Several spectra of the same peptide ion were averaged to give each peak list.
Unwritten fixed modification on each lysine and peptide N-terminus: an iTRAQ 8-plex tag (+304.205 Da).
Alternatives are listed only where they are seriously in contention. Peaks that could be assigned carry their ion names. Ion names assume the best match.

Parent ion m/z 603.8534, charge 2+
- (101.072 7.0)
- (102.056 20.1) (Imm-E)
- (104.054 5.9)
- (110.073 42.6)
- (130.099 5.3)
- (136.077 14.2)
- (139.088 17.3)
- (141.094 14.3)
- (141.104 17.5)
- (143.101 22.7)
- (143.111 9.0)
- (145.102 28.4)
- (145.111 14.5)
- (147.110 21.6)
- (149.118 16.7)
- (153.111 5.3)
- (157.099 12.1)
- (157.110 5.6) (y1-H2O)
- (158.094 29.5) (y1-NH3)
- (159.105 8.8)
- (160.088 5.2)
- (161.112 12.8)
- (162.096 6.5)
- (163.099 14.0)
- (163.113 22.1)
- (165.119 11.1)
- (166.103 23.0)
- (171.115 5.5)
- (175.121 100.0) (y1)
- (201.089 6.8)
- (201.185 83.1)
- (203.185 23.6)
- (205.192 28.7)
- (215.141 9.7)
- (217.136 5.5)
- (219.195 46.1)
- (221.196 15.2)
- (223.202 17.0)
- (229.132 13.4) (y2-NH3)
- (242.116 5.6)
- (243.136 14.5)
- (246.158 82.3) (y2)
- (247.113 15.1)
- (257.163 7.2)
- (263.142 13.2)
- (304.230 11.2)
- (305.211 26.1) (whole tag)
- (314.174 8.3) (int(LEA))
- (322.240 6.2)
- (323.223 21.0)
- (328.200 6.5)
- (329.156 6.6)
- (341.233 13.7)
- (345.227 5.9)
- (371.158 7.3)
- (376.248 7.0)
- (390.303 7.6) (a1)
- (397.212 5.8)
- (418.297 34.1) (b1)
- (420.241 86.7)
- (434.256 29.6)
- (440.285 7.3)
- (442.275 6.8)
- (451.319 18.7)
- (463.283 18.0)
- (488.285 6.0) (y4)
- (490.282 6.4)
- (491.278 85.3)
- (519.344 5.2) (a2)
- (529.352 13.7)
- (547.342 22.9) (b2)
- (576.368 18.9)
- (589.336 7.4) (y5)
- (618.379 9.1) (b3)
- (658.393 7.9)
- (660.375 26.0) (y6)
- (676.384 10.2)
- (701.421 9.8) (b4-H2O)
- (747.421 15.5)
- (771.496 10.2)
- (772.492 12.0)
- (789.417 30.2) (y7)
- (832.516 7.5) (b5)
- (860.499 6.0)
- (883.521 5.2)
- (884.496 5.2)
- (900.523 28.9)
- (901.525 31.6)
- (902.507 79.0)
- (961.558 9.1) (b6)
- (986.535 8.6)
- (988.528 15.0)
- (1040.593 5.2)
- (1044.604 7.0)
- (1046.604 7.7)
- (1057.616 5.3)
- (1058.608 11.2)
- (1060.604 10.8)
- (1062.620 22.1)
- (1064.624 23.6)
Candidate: LEATLEAR (prob. 99%)
Elemental formula: C45[13C]7H91N14[15N]O17
Theoretical neutral mass: 1205.6923 Da
Taxon: Escherichia coli
Order not shown by the fragments: none

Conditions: Sample organism: Escherichia coli. Fragmented using HCD.